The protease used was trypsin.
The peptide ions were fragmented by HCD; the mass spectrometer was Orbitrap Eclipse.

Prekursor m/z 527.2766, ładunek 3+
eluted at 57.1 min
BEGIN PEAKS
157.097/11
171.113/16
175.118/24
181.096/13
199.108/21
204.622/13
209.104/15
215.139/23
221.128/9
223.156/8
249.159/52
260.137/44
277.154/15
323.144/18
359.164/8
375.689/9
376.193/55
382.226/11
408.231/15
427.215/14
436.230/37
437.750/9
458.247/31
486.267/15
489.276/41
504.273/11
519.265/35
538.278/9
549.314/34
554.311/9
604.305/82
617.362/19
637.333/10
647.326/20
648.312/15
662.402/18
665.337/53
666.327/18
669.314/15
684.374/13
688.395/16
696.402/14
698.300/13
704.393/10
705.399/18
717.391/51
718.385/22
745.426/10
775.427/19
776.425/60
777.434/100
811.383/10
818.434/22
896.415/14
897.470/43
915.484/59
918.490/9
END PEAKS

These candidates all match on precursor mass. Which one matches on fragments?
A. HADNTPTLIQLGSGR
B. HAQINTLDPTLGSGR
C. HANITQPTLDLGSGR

Candidate C, HANITQPTLDLGSGR. Matches (b and y ions) = 4 for A, 7 for B and 12 for C.

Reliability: 0.99
Peak identities: 171.113 = internal-LG; 175.118 = y1; 181.096 = internal-PT-H2O; 199.108 = internal-PT; 209.104 = b2; 215.139 = internal-IT; 260.137 = b5-H2O++; 323.144 = b3; 359.164 = y4-NH3; 376.193 = y4; 427.215 = internal-PTLD; 436.230 = b4; 458.247 = y9++; 489.276 = y5; 519.265 = b5-H2O; 604.305 = y6; 647.326 = b6-H2O; 648.312 = b6-NH3; 665.337 = b6; 666.327 = b13-NH3++; 717.391 = y7; 818.434 = y8; 897.470 = y9-H2O; 915.484 = y9
Probably co-isolated: HLAGLGLTEAIDKNK [z=3] - 549.314 = b6; 617.362 = y5; 688.395 = y6; 918.490 = y8